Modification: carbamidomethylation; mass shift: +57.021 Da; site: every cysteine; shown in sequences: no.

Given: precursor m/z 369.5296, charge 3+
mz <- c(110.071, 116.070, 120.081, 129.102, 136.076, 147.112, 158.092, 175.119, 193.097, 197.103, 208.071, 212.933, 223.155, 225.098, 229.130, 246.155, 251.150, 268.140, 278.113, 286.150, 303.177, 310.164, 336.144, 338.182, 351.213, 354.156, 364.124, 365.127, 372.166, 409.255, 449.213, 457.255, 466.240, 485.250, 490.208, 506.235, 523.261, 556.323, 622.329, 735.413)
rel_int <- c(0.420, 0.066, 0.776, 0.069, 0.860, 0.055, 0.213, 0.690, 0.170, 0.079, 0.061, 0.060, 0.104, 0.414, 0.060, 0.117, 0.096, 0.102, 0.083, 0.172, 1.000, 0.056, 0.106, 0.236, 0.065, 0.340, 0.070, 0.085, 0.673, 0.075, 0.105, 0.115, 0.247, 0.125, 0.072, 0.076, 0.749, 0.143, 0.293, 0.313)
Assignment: FSHLVGYGAR
Confidence: 99%
Formula: C51H75N15O13 | Precursor mass error: +0.1 ppm | Intensity explained: 87% | Backbone bonds with an ion: 7 of 9 | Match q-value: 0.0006 | Observed mass: 1105.567 Da | Order not fixed by the main ion series: F1-H3
Interpreted peaks:
| m/z | ion |
|---|---|
| 110.071 | imm. H |
| 120.081 | imm. F |
| 136.076 | imm. Y |
| 158.092 | y1-NH3 |
| 175.119 | y1 |
| 197.103 | SH-CO internal |
| 223.155 | HL-CO internal |
| 225.098 | SH internal |
| 229.130 | y2-NH3 |
| 246.155 | y2 |
| 251.150 | HL internal |
| 278.113 | GYG internal |
| 286.150 | y3-NH3 |
| 303.177 | y3 |
| 338.182 | SHL internal |
| 354.156 | b3-H2O |
| 372.166 | b3 |
| 449.213 | y4-NH3 |
| 457.255 | a4 |
| 466.240 | y4 |
| 485.250 | b4 |
| 506.235 | y5-NH3 |
| 523.261 | y5 |
| 622.329 | y6 |
| 735.413 | y7 |

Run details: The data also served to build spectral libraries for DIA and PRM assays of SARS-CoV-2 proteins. The sample was digested using trypsin. The mass spectrometer used for acquisition was Orbitrap Fusion Lumos.